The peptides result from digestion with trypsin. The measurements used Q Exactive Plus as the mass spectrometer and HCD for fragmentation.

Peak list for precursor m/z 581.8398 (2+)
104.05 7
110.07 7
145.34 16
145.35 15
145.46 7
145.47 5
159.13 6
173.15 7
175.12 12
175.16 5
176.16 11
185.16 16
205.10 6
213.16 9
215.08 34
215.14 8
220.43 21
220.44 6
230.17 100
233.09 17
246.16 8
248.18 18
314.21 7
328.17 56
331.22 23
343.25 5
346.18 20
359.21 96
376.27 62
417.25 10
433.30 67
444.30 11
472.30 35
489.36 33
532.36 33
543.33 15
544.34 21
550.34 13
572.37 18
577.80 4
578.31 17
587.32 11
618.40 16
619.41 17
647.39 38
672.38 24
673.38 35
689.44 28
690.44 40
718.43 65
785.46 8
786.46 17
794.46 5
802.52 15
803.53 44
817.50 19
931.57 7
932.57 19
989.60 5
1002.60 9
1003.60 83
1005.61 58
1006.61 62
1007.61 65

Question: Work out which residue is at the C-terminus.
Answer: It is lysine (K).

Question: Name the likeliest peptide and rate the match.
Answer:
1. MTLVADVGK(tmt), probability 99%

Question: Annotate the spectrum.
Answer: whole tag = 230.17, y2 = 433.30, y5 = 718.43, y1 = 376.27, b3-H2O = 328.17, y4 = 647.39, b2-H2O = 215.08, y3 = 532.36, b3 = 346.18, y6 = 817.50, b2 = 233.09, imm. M = 104.05, internal TLV = 314.21, a2 = 205.10

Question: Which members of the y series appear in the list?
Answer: y1, y2, y3, y4, y5 and y6.

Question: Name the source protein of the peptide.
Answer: 2Fe-2S iron-sulfur cluster binding domain-containing protein (E8L03_11880, A0ABX6NH41), residues 789 to 797; it is shared, with other genes numbering 1.

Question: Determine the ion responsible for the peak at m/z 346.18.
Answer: You are looking at b3 at m/z 346.18, which corresponds to the first 3 residues (MTL), charge 1+.

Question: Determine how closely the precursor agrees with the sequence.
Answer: Theoretical m/z 581.8388; mass error +1.7 ppm.